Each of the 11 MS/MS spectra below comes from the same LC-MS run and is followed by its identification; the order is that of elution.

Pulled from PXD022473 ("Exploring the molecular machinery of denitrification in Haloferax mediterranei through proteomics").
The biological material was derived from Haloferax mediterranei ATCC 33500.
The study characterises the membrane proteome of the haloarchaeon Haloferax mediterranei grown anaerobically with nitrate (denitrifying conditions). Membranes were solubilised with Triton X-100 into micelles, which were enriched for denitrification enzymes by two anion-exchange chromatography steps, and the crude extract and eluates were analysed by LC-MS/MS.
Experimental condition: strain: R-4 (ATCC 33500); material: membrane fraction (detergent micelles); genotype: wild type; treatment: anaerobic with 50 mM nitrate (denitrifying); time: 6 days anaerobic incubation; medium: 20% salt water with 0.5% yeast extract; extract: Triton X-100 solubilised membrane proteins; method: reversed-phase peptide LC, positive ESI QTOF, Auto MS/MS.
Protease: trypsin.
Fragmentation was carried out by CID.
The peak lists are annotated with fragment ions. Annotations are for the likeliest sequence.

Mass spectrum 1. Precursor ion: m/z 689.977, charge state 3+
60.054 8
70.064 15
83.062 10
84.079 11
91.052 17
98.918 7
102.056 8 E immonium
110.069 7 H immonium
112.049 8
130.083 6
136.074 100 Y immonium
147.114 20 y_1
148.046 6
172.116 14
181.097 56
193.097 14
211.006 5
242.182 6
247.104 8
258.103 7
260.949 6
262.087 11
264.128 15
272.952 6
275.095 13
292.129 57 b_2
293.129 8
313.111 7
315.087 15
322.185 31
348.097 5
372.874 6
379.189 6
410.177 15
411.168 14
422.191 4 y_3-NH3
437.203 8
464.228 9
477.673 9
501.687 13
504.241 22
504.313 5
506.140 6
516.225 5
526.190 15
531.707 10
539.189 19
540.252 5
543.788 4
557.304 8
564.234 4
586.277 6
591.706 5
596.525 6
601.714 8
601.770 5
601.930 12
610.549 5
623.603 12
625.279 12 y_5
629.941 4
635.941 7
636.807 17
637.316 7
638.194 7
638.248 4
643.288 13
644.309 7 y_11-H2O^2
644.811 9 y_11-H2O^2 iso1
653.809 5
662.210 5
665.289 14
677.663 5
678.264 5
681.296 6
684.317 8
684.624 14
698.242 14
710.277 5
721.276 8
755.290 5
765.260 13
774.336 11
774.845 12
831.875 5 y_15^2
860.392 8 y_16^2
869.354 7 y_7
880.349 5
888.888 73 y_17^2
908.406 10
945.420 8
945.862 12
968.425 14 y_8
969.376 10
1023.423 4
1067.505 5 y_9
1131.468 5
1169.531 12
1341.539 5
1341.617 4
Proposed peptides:
* YQGGDNAGHTVVEDGEEYK [good, 90%]
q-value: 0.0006

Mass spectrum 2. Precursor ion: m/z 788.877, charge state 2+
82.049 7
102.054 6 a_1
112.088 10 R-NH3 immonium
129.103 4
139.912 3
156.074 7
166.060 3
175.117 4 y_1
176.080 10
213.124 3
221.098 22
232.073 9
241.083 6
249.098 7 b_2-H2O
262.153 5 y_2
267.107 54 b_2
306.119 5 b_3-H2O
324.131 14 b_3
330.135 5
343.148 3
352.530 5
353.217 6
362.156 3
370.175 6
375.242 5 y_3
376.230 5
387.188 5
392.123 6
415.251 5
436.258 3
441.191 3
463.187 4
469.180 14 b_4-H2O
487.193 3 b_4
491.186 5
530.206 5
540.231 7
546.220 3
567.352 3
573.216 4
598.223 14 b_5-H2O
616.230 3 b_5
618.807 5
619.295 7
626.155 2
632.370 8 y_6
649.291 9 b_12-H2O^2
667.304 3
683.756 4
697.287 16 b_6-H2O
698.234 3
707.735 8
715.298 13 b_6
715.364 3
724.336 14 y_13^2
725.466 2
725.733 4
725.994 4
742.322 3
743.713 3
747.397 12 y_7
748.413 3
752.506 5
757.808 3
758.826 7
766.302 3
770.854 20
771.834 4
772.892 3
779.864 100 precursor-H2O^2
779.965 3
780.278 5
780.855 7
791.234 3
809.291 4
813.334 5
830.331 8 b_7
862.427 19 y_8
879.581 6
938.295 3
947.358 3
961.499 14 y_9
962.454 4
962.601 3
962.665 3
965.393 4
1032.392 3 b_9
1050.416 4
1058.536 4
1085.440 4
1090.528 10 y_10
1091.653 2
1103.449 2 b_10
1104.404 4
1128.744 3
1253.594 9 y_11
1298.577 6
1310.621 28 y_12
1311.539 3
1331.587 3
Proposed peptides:
* EHGYEVDDSAVISR [good, 90%]
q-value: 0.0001

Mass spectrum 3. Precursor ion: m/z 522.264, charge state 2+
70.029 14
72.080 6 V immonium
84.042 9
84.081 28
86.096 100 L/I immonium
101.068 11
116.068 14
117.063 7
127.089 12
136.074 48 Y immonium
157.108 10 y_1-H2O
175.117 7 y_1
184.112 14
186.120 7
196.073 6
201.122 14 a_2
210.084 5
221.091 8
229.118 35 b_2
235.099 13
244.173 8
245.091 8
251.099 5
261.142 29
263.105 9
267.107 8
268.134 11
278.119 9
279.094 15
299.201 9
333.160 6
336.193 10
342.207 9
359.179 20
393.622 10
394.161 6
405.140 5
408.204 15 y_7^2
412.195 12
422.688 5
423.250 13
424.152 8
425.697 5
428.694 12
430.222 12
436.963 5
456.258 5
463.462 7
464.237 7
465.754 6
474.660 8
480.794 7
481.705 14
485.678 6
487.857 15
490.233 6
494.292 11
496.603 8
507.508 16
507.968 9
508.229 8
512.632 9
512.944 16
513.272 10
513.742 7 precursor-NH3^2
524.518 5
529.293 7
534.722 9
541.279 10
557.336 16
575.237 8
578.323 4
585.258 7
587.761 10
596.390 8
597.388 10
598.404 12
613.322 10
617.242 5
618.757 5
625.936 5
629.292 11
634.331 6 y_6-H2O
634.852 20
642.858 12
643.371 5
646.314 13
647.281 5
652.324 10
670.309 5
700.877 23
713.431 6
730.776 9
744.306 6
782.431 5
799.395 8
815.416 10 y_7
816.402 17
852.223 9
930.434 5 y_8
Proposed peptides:
* LDYGSVAYR [good, 90%]
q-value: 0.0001

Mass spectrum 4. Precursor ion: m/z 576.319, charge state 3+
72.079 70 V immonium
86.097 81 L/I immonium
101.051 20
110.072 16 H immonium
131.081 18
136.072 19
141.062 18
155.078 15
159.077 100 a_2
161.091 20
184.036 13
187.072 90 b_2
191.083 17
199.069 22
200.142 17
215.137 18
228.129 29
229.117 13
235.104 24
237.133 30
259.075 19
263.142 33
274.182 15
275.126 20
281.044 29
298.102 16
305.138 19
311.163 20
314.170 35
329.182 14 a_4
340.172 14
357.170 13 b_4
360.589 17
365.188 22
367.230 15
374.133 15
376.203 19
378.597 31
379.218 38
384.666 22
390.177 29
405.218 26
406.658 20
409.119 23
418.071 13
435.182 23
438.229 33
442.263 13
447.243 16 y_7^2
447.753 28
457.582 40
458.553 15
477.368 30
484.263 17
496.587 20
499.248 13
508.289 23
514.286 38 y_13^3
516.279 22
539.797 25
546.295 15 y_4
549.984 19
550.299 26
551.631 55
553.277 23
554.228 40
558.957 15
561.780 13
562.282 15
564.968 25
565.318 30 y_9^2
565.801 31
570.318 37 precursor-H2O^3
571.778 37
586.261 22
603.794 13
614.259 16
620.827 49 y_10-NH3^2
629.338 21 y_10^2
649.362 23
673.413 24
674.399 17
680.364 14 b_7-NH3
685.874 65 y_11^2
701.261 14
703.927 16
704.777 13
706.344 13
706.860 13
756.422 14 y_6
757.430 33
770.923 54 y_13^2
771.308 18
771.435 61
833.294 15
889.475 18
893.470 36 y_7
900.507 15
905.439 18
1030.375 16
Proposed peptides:
* GEGLLQVHHPIELER [good, 90%]
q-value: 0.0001

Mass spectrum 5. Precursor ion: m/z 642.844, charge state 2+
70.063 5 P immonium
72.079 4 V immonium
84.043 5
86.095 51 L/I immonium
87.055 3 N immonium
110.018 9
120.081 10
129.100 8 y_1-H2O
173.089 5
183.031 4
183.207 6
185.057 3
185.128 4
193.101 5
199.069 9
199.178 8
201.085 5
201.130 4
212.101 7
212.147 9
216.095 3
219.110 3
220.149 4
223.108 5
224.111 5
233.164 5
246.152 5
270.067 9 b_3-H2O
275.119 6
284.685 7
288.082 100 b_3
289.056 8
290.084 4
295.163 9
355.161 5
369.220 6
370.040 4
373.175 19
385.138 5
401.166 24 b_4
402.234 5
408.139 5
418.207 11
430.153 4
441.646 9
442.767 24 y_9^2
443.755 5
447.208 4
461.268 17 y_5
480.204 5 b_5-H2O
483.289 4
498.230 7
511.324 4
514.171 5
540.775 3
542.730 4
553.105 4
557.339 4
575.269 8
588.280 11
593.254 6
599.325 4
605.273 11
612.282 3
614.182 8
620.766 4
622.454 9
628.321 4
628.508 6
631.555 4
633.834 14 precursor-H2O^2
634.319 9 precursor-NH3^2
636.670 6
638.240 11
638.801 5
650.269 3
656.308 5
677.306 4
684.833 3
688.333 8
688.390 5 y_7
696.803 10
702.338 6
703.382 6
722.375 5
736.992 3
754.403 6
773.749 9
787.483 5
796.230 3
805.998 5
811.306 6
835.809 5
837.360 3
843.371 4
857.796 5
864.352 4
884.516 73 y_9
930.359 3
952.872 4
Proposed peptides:
* DGDLPVNLSGGLK [good, 90%]
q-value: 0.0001

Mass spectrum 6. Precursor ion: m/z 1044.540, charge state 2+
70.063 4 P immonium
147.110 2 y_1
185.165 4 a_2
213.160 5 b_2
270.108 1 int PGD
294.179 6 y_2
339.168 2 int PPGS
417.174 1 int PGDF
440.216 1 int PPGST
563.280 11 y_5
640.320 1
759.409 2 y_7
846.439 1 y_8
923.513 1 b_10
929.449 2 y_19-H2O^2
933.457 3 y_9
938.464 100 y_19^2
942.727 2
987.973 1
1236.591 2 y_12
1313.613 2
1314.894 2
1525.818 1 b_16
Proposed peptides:
* LVPPGSTTVATMSSPVPGDFK [good, 90%]
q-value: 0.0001

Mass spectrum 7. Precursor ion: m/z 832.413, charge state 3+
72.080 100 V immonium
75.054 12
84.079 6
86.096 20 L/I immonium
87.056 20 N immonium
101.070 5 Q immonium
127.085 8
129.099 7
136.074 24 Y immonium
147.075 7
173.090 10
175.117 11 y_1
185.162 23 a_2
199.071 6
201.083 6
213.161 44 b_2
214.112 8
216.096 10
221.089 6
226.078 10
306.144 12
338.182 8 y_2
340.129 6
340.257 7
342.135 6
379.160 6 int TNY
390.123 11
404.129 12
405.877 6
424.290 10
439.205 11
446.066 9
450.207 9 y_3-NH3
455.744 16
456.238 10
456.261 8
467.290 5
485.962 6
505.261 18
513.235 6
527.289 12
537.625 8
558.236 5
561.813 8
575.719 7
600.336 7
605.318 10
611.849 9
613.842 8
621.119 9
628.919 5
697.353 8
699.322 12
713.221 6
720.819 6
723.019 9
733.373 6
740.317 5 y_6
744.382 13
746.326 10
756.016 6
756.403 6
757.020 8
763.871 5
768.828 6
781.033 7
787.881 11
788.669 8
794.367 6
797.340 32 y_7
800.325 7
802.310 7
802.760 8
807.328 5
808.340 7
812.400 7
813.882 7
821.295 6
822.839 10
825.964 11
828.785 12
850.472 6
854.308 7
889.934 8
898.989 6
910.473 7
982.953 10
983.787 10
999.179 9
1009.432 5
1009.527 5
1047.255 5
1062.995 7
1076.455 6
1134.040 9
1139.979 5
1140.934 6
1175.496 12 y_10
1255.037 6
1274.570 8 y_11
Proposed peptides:
* LVPGQETALNVVVTNYGGDTEYR [good, 90%]
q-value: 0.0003

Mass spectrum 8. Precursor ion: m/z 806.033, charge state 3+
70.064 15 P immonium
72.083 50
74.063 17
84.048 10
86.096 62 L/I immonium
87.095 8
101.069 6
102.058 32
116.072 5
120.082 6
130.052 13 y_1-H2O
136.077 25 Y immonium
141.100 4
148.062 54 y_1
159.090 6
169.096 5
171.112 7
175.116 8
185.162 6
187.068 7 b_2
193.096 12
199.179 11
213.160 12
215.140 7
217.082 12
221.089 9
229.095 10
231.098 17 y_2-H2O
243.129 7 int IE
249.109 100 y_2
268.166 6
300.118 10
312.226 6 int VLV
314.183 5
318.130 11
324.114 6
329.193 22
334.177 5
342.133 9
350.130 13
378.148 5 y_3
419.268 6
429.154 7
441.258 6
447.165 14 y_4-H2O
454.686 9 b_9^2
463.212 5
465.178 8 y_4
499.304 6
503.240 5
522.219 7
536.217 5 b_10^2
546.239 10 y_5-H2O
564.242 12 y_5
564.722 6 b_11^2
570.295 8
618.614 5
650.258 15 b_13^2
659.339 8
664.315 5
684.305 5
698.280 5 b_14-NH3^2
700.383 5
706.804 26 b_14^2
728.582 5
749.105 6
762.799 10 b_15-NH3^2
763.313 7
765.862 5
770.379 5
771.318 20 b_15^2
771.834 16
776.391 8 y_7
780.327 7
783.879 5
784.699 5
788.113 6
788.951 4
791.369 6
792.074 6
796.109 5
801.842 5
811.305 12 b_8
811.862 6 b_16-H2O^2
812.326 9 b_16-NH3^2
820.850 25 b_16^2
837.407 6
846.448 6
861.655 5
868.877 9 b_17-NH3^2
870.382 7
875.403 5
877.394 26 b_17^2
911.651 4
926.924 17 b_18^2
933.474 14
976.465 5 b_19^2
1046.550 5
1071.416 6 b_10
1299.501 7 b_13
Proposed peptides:
* DASGHIDDPYGGNIEVLVVSETE [good, 90%]
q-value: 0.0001
Probable second peptide in the scan: GYELTLSFEAGLPGR [z=2] - y_1 175.12, b_2 221.09, b_3 350.13, b_4 463.21, y_9 933.47, y_10 1046.55

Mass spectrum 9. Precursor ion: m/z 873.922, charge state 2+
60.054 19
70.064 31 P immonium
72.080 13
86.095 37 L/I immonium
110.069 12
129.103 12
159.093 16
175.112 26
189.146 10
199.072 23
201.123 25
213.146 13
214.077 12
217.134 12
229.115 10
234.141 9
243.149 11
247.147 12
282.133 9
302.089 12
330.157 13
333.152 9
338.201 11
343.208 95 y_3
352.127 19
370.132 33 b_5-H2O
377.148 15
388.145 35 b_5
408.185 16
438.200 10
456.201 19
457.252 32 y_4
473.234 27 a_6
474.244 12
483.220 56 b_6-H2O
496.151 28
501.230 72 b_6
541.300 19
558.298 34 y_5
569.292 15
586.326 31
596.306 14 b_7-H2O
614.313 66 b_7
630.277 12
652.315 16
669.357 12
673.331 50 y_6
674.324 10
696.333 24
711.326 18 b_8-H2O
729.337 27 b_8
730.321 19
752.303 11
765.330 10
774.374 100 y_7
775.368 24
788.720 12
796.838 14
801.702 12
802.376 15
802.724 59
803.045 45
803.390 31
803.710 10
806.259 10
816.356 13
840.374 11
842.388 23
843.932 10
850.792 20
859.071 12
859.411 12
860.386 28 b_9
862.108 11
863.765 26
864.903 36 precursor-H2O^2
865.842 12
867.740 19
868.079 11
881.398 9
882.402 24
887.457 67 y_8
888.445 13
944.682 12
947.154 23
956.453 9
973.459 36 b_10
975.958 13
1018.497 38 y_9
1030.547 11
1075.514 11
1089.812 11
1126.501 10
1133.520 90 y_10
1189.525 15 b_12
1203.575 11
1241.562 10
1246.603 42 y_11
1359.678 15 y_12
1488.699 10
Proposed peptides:
* GGGSELLDMLTDTNPAR [firm, 99%]
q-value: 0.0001

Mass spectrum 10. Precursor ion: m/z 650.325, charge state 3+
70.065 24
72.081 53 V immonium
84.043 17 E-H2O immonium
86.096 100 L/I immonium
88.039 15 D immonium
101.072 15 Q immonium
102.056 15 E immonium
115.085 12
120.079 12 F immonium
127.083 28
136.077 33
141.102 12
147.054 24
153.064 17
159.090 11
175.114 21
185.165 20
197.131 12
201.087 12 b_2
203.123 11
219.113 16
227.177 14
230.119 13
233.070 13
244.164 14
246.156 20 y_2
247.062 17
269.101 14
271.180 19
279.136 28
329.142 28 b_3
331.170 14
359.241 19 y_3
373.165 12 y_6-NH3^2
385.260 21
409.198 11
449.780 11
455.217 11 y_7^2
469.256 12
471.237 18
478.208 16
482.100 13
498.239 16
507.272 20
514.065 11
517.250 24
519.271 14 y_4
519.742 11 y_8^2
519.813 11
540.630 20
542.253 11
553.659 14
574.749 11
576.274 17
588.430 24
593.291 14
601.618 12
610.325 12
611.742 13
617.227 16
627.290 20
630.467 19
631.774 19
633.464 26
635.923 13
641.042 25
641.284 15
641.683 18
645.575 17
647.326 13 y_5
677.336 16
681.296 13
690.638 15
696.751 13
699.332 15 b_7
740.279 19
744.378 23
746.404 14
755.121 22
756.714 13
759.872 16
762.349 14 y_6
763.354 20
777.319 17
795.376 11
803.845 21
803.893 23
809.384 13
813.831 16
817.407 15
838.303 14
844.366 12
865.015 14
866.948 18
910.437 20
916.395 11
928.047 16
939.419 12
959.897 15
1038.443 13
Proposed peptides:
* AEQLGAELVEFDQC(cam)LAR [firm, 99%]
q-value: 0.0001

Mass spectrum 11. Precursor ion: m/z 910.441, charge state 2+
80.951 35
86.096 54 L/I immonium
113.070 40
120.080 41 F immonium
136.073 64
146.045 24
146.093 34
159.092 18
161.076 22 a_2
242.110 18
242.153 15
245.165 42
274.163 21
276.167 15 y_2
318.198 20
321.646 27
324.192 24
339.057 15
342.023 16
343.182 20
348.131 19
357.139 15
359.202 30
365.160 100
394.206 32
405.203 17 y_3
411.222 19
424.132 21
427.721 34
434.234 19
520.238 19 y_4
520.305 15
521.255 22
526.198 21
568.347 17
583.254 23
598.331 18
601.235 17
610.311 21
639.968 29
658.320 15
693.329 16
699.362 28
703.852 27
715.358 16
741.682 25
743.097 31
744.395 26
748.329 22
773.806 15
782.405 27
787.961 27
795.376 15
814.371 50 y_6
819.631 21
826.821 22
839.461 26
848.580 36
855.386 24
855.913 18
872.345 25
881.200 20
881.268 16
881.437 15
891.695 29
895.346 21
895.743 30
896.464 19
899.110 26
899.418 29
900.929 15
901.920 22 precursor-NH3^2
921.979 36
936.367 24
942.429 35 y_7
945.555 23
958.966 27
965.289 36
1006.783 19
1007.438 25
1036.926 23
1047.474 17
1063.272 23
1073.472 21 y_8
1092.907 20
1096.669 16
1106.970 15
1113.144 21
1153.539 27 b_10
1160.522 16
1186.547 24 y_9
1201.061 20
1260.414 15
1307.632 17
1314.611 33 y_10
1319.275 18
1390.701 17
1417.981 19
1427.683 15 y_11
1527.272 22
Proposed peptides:
* GMGFLQLMQFFDETR [good, 90%]
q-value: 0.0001